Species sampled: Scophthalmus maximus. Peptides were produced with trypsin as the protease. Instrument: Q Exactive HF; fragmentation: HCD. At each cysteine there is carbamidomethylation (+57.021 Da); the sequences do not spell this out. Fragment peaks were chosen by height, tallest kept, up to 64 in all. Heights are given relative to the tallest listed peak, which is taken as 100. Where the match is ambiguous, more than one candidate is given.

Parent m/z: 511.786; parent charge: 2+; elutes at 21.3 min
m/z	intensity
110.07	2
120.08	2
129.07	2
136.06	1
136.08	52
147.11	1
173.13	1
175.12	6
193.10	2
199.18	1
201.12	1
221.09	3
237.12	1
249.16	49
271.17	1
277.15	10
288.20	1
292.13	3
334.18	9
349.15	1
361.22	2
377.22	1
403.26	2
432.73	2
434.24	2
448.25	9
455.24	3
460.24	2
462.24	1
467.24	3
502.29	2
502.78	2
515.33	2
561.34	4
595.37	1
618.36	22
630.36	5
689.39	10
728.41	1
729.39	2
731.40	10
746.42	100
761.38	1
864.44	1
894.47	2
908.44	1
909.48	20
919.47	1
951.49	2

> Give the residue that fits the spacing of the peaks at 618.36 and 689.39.
It works out to 71.03, which fits alanine (A) (residue mass 71.04).

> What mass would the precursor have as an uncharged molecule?
Neutral mass = 2 × (m/z − 1.00728) = 1021.557 Da.

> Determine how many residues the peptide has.
10 residues.

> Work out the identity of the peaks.
175.12 -> y1 +R, 361.22 -> y3 +SV, 448.25 -> y4 +S, 561.34 -> y5 +L, 618.36 -> y6 +G, 689.39 -> y7 +A, 746.42 -> y8 +G, 909.48 -> y9 +Y, 455.24 -> y9++, 277.15 -> b2 +LY, 334.18 -> b3 +G, 462.24 -> b5 +AG, 728.41 -> y8-H2O, 729.39 -> y8-NH3, 249.16 -> a2, 434.24 -> a5, 502.78 -> prec-H2O++, 129.07 -> int GA, 173.13 -> int LS-CO, 193.10 -> int YG-CO, 201.12 -> int LS, 221.09 -> int YG, 292.13 -> int YGA, 349.15 -> int YGAG, 136.08 -> Y immonium

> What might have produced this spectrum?
LYGAGLSSVR (confidence 99%)

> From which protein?
2-amino-3-ketobutyrate coenzyme A ligase, mitochondrial (F2P81_014660, A0A6A4SKJ2), residues 737 to 746; it is shared, with other genes numbering 2.

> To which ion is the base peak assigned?
The peak at m/z 746.42 is y8: the last 8 residues (GAGLSSVR), charge 1+.